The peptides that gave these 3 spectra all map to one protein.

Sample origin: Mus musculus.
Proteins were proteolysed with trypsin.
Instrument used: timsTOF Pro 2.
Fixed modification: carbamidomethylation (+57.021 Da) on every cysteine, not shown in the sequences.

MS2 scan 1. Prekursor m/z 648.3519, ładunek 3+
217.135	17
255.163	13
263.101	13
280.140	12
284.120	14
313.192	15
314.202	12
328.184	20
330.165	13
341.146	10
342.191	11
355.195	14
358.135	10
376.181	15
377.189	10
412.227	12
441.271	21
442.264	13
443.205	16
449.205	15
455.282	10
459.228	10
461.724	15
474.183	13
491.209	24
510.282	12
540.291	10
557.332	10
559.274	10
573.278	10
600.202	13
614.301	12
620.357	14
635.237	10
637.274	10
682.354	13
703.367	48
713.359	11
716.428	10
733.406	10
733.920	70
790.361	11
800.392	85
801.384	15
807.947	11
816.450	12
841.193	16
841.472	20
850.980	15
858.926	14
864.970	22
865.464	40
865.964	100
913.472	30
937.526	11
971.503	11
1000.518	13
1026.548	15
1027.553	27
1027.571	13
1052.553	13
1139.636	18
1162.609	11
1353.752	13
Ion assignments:
  713.359 y6
  800.392 y7 +S
  913.472 y8 +L
  1026.548 y9 +L
  1139.636 y10 +L
  1353.752 y12 +DV
  733.920 y13 2+ +I
  864.970 y15 2+ +DF
  330.165 b3 +TLD
  459.228 b4-H2O
  441.271 int. IDVL
  865.464 y15 2+ iso1
Potential peptides:
  TLDFIDVLLLSKDEHGK | 99%

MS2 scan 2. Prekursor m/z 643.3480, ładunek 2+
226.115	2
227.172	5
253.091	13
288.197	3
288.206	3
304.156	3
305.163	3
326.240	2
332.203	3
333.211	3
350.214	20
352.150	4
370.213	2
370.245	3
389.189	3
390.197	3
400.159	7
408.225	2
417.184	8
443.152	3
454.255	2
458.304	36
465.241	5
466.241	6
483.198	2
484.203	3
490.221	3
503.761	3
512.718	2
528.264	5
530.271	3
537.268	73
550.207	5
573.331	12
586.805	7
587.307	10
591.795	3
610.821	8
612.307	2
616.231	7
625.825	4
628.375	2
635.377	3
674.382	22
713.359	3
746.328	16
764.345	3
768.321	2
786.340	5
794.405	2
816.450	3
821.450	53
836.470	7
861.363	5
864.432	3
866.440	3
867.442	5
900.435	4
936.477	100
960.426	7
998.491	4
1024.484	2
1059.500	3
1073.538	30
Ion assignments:
  288.206 y2 +IR
  458.304 y4 +AV
  573.331 y5 +D
  674.382 y6 +T
  821.450 y7 +F
  936.477 y8 +D
  1073.538 y9 +H
  537.268 y9 2+
  586.805 y10 2+ +V
  350.214 b3 +LVH
  465.241 b4 +D
  612.307 b5 +F
  713.359 b6 +T
  998.491 b9 +DAV
  370.245 y3-NH3
  528.264 y9-H2O 2+
  332.203 b3-H2O
  253.091 int. HD
  400.159 int. HDF
  587.307 y10 2+ iso1
Potential peptides:
  LVHDFTDAVIR | 99%

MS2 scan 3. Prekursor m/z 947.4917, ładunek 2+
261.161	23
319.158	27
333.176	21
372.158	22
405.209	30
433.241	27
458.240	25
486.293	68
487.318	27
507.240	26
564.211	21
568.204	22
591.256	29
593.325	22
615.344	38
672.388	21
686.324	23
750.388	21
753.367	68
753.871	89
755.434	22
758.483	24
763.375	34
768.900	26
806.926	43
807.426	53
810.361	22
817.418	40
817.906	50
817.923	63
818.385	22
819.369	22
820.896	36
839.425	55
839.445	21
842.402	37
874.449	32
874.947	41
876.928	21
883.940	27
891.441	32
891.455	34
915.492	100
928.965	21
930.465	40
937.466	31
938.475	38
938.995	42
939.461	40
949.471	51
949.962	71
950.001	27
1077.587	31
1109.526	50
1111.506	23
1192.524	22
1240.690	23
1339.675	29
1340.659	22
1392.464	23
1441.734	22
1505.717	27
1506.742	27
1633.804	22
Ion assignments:
  319.158 y3 +GDK
  507.240 y5 +ST
  937.466 y9
  1109.526 y11 +GD
  1505.717 y14 +PWL
  753.367 y14 2+
  1633.804 y15 +K
  817.418 y15 2+
  261.161 b2 +FL
  672.388 b5 +KPW
  1240.690 b11
  874.449 b16 2+
  1441.734 y14-CH4SO
  915.492 parent-CH4SO 2+
  938.475 parent-H2O 2+
  938.995 parent-NH3 2+
  753.871 y14 2+ iso1
  817.923 y15 2+ iso1
  874.947 b16 2+ iso1
Potential peptides:
  FLKPWLGDGLLM[+15.9949]STGDK | 99%

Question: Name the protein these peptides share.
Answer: Cytochrome P450 4F3 (Cyp4f3, Q99N16).

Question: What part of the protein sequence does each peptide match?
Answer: FLKPWLGDGLLMSTGDK (127-143), LVHDFTDAVIR (262-272), TLDFIDVLLLSKDEHGK (295-311).

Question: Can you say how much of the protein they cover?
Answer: The coverage comes to 45 of 524 residues, or 9%.